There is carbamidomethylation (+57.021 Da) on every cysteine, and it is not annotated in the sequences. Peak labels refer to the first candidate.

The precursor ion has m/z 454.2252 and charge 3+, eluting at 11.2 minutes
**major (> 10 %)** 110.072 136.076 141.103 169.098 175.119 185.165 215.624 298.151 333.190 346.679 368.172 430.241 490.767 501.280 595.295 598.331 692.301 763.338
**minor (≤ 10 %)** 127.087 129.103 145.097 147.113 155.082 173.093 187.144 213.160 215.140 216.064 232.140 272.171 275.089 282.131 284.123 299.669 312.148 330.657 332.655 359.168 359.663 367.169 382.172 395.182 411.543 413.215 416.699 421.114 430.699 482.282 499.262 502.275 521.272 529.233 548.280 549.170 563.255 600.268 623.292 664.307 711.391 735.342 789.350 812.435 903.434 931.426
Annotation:
175.119,y1 +R
333.190,y3 +GT
430.241,y4 +P
215.624,y4^2
501.280,y5 +A
598.331,y6 +P
299.669,y6^2
563.255,b4
282.131,b4^2
692.301,b5 +E
763.338,b6 +A
382.172,b6^2
430.699,b7^2 +P
931.426,b8 +A
413.215,y4-NH3
664.307,a5
735.342,a6
903.434,a8
127.087,int. PG-CO
141.103,int. AP-CO
155.082,int. PG
169.098,int. AP
529.233,int. QRDE
136.076,immonium Y
Best candidate: YQRDEAPAPGTR - 99%
Chemical formula: C57H89N19O20; Share of listed intensity explained: 63%; Bonds covered: 7 of 11; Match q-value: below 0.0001; From protein: Oxidoreductase (FRAAL0954, Q0RS45); Location: 243-254; Species: Frankia alni; Neutral mass: 1359.654 Da

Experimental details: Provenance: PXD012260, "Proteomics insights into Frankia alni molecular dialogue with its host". The specimen is from Frankia alni ACN14a. The sample: strain: ACN14a. Proteolysis was carried out with trypsin. Instrument of acquisition: Q Exactive.